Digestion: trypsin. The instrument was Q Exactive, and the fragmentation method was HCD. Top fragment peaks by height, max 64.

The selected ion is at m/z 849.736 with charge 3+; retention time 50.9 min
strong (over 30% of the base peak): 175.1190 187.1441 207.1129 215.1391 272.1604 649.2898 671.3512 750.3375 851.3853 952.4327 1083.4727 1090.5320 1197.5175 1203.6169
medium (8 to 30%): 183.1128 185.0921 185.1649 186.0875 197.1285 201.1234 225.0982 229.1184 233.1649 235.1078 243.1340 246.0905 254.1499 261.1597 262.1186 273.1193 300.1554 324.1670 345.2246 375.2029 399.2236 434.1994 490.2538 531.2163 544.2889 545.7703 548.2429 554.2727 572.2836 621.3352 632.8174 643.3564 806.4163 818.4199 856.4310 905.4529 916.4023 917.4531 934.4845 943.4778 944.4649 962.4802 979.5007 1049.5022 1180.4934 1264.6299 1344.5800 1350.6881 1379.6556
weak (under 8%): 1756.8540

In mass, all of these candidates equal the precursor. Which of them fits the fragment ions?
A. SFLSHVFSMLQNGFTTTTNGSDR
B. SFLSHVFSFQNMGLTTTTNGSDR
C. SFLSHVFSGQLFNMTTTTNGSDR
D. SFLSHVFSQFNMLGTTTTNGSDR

Choice C, SFLSHVFSGQLFNMTTTTNGSDR. Counting the matched b and y ions gives 12 for A, 12 for B, 20 for C and 12 for D.

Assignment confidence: confident, 99%
Annotation:
m/z 952.4327: y9
m/z 851.3853: y8
m/z 1090.5320: b10
m/z 175.1190: y1
m/z 750.3375: y7
m/z 671.3512: b6
m/z 1197.5175: y11
m/z 649.2898: y6
m/z 207.1129: a2
m/z 1203.6169: b11
m/z 1083.4727: y10
m/z 548.2429: y5
m/z 262.1186: internal-FN
m/z 818.4199: b7
m/z 235.1078: b2
m/z 434.1994: y4
m/z 572.2836: b5
m/z 934.4845: a9
m/z 201.1234: internal-LS
m/z 273.1193: y2-NH3
m/z 1344.5800: y12
m/z 233.1649: internal-FL-CO
m/z 554.2727: b5-H2O
m/z 905.4529: b8
m/z 1180.4934: y11-NH3
m/z 544.2889: a5
m/z 643.3564: a6
m/z 261.1597: internal-FL
m/z 545.7703: b10²⁺
m/z 186.0875: internal-GQ
m/z 375.2029: internal-LFN
m/z 324.1670: internal-SHV
m/z 225.0982: internal-SH
m/z 962.4802: b9
m/z 246.0905: internal-NM
m/z 1350.6881: b12
m/z 944.4649: b9-H2O
m/z 531.2163: y5-NH3
m/z 183.1128: internal-LS-H2O